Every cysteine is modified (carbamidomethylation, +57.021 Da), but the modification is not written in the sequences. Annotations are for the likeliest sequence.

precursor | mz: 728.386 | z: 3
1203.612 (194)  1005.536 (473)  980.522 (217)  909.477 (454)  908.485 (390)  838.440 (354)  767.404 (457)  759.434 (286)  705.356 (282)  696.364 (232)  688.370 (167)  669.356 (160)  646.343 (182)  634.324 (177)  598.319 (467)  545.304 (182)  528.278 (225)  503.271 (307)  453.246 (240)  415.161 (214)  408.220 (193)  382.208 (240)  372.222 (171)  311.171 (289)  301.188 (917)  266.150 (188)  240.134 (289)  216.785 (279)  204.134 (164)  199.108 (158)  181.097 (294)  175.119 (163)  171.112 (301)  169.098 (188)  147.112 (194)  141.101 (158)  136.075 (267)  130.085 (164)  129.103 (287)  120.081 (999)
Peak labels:
* 147.112 = y1
* 204.134 = y2
* 301.188 = y3
* 372.222 = y4
* 598.319 = y6
* 669.356 = y7
* 908.485 = y10
* 1005.536 = y11
* 503.271 = y11^2
* 528.278 = b5
* 696.364 = b7
* 767.404 = b8
* 838.440 = b9
* 909.477 = b10
* 980.522 = b11
* 129.103 = y1-H2O
* 130.085 = y1-NH3
* 240.134 = b2-H2O
* 141.101 = internal AP-CO
* 169.098 = internal AP
* 171.112 = internal PT-CO
* 181.097 = internal PT-H2O
* 199.108 = internal PT
* 266.150 = internal PPA
* 311.171 = internal AAPA
* 382.208 = internal PAAAA
* 453.246 = internal PAAAAA
Potential peptides:
#1 KEQAAPAAAAAPTPPAAAPEAPGK [99%]
Modified residues: none | Calculated mass: 2182.1382 Da | Bonds covered: 14 of 23 | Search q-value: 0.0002 | Source protein: Eukaryotic translation initiation factor 5B (KXV57_009449, A0A8H4ICF4) | Position in protein: 171-194 | Protein's organism: Aspergillus fumigatus | Neutral mass: 2182.136 Da

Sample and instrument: Organism: Aspergillus fumigatus CEA10. Experimental condition: strain: CEA10; extract: SDS buffer extract. Protein digestion was performed with trypsin. What were the spectra measured on? Q Exactive HF.